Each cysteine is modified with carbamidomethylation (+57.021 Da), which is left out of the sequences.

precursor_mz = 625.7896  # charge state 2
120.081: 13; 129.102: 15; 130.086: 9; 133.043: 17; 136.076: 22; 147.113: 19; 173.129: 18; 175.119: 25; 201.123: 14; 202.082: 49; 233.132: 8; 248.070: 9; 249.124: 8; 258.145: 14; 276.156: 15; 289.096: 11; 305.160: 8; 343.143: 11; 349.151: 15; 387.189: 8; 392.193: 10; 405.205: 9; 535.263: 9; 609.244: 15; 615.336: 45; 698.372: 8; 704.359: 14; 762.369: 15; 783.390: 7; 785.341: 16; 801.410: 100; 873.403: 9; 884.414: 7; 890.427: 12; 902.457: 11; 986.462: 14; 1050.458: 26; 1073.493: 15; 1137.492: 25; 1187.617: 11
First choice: ISCQM[Oxidation]PLEEK (99%)
Elemental formula: C51H87N13O19S2
Error: -2.9 ppm
Explained intensity: 45%
Bonds covered: 7 of 9
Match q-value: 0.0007
Observed mass: 1249.565 Da
Residues whose order the peaks leave open: P6-E8
Annotated peaks: 147.11 [y1] | 276.16 [y2] | 615.34 [y5] | 762.37 [y6] | 890.43 [y7] | 1050.46 [y8] | 1137.49 [y9] | 201.12 [b2] | 129.10 [y1-H2O] | 130.09 [y1-NH3] | 258.15 [y2-H2O] | 387.19 [y3-H2O] | 698.37 [y6-CH4SO] | 873.40 [y7-NH3] | 986.46 [y8-CH4SO] | 1073.49 [y9-CH4SO] | 343.14 [b3-H2O] | 173.13 [a2] | 133.04 [Imm-C(cam)]

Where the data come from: The study's record names Spodoptera frugiperda and Trichoplusia ni. Sample details: strain: Sf21; material: cells; extract: tryptic peptides, high pH reversed-phase prefractionated; method: MaxQuant Andromeda peak list, HCD FTMS. Enzyme used for proteolysis: trypsin. Fragment peaks have been charge-reduced to 1+ wherever their charge could be determined.